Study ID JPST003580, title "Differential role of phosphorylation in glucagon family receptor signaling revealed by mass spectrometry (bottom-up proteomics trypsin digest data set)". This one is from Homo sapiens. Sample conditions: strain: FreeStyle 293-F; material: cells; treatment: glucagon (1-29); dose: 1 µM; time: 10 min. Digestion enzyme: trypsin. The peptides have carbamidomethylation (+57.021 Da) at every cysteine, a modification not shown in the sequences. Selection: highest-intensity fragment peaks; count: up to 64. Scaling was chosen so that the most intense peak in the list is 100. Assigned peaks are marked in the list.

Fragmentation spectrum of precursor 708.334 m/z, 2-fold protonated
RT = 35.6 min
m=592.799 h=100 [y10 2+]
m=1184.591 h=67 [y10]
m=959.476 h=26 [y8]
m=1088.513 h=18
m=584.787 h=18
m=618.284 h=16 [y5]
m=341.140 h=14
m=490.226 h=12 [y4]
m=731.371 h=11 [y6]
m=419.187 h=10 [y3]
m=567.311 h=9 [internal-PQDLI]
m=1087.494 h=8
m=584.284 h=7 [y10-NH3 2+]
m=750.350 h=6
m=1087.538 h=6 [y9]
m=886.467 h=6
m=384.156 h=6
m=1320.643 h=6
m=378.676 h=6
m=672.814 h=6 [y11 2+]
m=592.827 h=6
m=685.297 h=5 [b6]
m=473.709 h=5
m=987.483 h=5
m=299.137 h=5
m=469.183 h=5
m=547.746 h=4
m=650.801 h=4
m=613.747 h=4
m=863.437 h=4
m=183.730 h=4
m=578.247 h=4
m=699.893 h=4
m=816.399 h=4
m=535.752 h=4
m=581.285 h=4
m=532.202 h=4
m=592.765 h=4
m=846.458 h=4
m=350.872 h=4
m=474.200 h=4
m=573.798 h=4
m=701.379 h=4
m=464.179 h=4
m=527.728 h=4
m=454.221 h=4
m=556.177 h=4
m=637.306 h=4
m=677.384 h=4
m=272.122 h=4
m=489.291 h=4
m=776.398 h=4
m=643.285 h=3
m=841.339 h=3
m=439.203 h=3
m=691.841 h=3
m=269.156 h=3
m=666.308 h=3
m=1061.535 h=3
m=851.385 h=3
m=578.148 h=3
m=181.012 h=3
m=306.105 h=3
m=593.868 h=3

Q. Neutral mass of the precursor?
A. It comes to 1414.653 Da, via (m/z − 1.00728) × 2.

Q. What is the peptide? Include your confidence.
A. ACPQDLIQAEDR, probability 99%

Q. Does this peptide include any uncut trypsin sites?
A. Count: 0.